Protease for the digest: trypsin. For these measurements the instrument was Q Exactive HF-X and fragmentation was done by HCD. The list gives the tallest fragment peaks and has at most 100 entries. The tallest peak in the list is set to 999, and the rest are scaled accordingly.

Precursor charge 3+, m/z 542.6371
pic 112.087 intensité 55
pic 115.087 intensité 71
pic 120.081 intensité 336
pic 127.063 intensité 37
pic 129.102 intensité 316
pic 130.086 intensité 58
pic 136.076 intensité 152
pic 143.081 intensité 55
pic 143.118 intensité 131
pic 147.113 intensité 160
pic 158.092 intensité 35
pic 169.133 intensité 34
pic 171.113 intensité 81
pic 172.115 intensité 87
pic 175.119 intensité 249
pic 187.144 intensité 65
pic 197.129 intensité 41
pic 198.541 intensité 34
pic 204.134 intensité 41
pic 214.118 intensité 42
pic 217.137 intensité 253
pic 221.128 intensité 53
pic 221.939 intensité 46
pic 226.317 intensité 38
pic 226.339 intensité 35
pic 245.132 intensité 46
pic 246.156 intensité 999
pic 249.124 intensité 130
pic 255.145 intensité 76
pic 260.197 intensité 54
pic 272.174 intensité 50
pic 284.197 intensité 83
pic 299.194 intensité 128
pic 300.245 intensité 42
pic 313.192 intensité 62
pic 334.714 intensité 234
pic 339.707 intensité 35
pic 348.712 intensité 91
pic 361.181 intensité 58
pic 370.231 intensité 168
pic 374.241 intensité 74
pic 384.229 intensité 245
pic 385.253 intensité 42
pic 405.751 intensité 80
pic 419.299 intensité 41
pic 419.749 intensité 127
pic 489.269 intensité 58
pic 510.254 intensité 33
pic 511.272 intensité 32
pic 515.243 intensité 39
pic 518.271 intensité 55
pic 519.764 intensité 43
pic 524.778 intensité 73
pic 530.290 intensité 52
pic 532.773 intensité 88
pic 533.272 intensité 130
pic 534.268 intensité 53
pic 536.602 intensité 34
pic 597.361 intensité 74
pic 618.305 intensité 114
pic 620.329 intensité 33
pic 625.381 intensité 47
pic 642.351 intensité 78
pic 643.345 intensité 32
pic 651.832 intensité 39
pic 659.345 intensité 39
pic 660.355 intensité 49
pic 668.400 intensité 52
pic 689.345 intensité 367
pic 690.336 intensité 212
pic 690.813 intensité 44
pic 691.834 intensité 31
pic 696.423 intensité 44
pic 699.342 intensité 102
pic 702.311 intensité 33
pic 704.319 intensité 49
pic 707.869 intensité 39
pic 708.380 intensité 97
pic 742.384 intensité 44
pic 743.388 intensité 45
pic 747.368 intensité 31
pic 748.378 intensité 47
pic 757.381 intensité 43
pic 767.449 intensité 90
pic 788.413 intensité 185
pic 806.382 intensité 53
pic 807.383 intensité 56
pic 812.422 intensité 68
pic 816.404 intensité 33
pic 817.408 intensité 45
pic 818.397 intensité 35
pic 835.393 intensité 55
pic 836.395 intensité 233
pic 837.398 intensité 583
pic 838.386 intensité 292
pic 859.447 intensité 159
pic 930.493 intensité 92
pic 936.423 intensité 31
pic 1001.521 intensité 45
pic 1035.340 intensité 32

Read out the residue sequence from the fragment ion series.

Precursor neutral mass is 1624.889 Da (m/z 542.6371, charge state 3+).

y series, read from the C-terminus, starting from water plus a proton (19.018):
y1 147.113: +128.095 = K
y2 260.197: +113.084 = L/I
y? 374.241: +114.044 = a gap consistent with N, or G + G
y? 489.269: +115.028 = D
y? 618.305: +129.036 = E
y? 689.345: +71.040 = A
y? 788.413: +99.068 = V
y? 859.447: +71.034 = A
y? 930.493: +71.046 = A
y? 1001.521: +71.028 = A
Gap from the last y ion to MH+: 624.38 = a stretch of undetermined residues

Start at 1.007 (a proton) and follow the b series from the N-terminus:
b? 625.381: +624.374 = a stretch of undetermined residues
b? 696.423: +71.042 = A
b? 767.449: +71.026 = A

That gives (624.374 Da)AAAVAED(114.044 Da)LK; these steps do not settle the rest. L stands for leucine or isoleucine, which have the same mass.

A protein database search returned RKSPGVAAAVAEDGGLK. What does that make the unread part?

Gap 624.374 -> RKSPGV (624.371)
Gap 114.044 -> GG (114.043)
The whole peptide comes to 1624.890 Da, against 1624.889 measured.

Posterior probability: 0.99
Explained peaks: 112.087 is Imm-R-NH3, 129.102 is y1-H2O, 130.086 is y1-NH3, 147.113 is y1, 214.118 is internal AAA, 245.132 is y5^2+, 255.145 is b5-NH3^2+, 260.197 is y2, 313.192 is b6^2+, 339.707 is b7-H2O^2+, 348.712 is b7^2+, 374.241 is y4, 384.229 is b8^2+, 419.749 is b9^2+, 489.269 is y5, 618.305 is y6, 625.381 is b6, 689.345 is y7, 696.423 is b7, 767.449 is b8, 788.413 is y8, 859.447 is y9, 930.493 is y10, 1001.521 is y11